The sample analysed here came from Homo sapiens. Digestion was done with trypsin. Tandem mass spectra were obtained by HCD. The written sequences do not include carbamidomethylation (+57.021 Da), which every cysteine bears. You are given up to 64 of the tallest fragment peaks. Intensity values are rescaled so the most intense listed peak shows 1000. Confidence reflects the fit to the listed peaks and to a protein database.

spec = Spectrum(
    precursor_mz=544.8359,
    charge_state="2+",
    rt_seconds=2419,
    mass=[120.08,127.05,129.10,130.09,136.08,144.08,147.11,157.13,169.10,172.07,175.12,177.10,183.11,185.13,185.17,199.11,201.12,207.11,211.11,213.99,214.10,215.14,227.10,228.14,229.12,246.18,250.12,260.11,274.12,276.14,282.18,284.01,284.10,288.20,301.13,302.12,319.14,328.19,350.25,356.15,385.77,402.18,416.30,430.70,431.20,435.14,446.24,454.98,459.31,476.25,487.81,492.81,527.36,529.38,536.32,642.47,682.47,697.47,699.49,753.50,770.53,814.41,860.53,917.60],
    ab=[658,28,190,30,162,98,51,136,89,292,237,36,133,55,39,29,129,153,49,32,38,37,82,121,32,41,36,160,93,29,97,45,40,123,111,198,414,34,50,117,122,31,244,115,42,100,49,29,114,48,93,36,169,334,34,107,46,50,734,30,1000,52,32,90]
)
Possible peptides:
- NGFAGLIKLR (99%)
Modified residues: none; Precursor error: +6.5 ppm; Explained intensity: 62%; Backbone bonds with an ion: 9 of 9; Protein's organism: Homo sapiens; Measured neutral mass: 1087.657 Da; Residues the ladder does not order: none
What each peak is:
770.53,y7
699.49,y6
120.08,F immonium
319.14,b3
529.38,y4
172.07,b2
416.30,y3
175.12,y1
302.12,b3-NH3
288.20,y2
385.77,y7++
459.31,y8++
301.13,b3-H2O
642.47,y5
144.08,a2
487.81,y9++
917.60,y8
350.25,y6++
536.32,parent-NH3++
753.50,y7-NH3
276.14,internal GFA